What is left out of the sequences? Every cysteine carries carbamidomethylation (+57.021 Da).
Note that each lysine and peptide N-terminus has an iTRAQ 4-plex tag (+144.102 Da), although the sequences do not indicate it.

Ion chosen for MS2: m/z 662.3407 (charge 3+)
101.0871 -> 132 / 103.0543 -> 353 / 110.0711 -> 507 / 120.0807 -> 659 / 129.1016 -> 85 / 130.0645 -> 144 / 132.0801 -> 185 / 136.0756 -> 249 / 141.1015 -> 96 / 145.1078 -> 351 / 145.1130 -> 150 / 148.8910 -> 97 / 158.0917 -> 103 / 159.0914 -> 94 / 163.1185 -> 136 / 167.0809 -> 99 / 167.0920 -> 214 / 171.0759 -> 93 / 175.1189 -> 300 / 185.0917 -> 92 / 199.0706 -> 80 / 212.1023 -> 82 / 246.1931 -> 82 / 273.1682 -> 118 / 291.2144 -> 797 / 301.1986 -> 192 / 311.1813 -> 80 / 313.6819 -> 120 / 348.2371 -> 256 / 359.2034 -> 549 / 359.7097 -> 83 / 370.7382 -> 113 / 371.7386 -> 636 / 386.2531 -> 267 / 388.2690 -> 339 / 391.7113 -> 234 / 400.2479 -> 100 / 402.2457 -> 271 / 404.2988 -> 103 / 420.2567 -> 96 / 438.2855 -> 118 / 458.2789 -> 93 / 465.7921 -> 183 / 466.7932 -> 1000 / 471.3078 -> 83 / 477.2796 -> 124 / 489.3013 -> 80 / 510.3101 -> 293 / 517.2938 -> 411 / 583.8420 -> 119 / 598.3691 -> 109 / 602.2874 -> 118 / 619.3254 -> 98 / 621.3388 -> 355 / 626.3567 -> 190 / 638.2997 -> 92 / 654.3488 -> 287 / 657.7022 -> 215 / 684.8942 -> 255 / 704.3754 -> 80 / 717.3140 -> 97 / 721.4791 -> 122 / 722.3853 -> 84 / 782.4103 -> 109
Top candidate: QLMHQLPIYDQDPSR (secure)
PTMs: only the fixed ones
Chemical formula: C84[13C]3H137N24[15N]O26S
Error: +2.2 ppm
Share of listed intensity explained: 30%
Source protein: LIM and cysteine-rich domains protein 1 (LMCD1, Q9NZU5)
Observed mass: 1984.000 Da
Order not shown by the fragments: L6-Y9, Q11-D12, P13-S14
Annotated peaks: 175.1189 is y(1), 359.2034 is y(3), 602.2874 is y(5), 717.3140 is y(6), 273.1682 is b(1), 386.2531 is b(2), 517.2938 is b(3), 654.3488 is b(4), 782.4103 is b(5), 391.7113 is b(5)^2+, 158.0917 is y(1)-NH3, 489.3013 is a(3), 626.3567 is a(4), 110.0711 is H immonium, 136.0756 is Y immonium, 145.1078 is cleaved tag

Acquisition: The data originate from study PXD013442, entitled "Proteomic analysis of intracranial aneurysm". The sample comes from Homo sapiens. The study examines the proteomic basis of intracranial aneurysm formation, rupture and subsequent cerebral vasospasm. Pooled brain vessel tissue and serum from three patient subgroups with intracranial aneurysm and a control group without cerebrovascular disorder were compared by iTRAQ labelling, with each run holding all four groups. Sample conditions: material: brain vessel tissue; groups in itraq mix: control and three intracranial aneurysm subgroups (pooled). The digesting enzyme was trypsin. Fragment spectra were generated by HCD and measured on LTQ Orbitrap.